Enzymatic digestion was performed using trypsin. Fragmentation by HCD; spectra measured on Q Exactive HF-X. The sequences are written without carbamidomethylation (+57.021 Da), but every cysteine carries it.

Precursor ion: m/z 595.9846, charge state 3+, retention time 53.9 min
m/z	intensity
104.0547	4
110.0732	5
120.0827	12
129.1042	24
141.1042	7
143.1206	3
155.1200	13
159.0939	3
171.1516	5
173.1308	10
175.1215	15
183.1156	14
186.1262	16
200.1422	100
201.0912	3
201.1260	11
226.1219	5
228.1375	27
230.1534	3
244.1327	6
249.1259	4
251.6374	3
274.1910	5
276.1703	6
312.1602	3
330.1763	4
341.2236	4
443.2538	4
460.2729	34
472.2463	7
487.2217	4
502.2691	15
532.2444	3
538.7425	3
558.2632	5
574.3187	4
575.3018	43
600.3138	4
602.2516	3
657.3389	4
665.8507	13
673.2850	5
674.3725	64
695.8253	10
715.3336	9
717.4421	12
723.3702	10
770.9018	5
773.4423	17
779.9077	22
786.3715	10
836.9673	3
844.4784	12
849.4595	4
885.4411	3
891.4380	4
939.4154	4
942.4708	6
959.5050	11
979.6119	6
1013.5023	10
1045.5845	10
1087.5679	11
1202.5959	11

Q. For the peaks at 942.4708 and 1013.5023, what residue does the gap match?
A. The interval measures 71.0315 and matches alanine (A), residue mass 71.0371.

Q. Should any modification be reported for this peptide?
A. No reportable modification.

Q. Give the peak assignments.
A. {"175.1215": "y1", "274.1910": "y2", "460.2729": "y3", "575.3018": "y4", "674.3725": "y5", "773.4423": "y6", "844.4784": "y7", "959.5050": "y8", "1087.5679": "y10", "1202.5959": "y11", "665.8507": "y12++", "723.3702": "y13++", "779.9077": "y14++", "228.1375": "b2", "341.2236": "b3", "942.4708": "b9", "1013.5023": "b10", "657.3389": "y5-NH3", "770.9018": "y14-H2O++", "200.1422": "a2", "244.1327": "DK internal", "472.2463": "LDKD internal", "159.0939": "immonium W"}

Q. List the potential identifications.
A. NILDKDGADAVVDWVR, confident

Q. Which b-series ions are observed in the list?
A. b2, b3, b9 and b10.

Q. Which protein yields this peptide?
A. Pyruvate carboxylase (MX635_04690, A0AAW8RC07, Carnobacterium divergens), residues 509 to 524; number of other genes with the same peptide: 1.